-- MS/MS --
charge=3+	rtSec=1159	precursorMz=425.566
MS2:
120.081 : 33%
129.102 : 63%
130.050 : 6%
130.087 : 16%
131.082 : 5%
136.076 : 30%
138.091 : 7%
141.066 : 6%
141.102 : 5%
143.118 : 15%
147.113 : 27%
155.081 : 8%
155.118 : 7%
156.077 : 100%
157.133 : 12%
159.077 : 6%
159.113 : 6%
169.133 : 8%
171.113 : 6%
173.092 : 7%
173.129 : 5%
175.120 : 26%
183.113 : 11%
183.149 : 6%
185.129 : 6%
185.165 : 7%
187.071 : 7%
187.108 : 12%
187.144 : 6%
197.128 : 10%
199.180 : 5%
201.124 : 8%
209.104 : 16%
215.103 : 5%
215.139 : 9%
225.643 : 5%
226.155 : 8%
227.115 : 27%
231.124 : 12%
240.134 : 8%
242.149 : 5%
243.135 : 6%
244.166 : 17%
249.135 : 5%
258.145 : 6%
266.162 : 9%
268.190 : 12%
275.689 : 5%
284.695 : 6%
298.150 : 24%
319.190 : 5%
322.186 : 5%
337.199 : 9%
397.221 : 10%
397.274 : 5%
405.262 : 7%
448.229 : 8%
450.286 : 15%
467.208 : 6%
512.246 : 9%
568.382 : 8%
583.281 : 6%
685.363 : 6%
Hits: {"KHALLEADVAAH": "99%"}
Mods: none; Calculated monoisotopic mass: 1273.6779 Da; Share of listed intensity explained: 33%; Bond coverage: 9 of 11; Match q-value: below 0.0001; Protein match: Spectrin alpha chain, non-erythrocytic 1 (Sptan1, P16546); Species: Mus musculus; Peptide ends: one end was not made by the enzyme
Peak labels: [(156.08, "y1"), (227.12, "y2"), (298.15, "y3"), (397.22, "y4"), (512.25, "y5"), (583.28, "y6"), (266.16, "b2"), (337.20, "b3"), (450.29, "b4"), (225.64, "b4++"), (209.10, "y2-H2O"), (249.14, "b2-NH3"), (319.19, "b3-H2O"), (242.15, "internal-VAA"), (322.19, "internal-HAL")]

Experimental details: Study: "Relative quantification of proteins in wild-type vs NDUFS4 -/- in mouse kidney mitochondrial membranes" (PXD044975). Sample origin: Mus musculus. The study examines how loss of complex I subunit NDUFS4, in a mouse model of Leigh syndrome, affects complex I structure, assembly and function. This dataset gives label-free relative quantification of proteins in kidney mitochondrial membranes from wild-type and ndufs4 knockout littermates, with repeated injections of one sample per genotype. Sample details: material: kidney mitochondrial membranes; genotype: Ndufs4 knockout (-/-); health: Leigh syndrome model; time: age 4-5 weeks. The sample was digested using trypsin. Instrument: Q Exactive HF, HCD.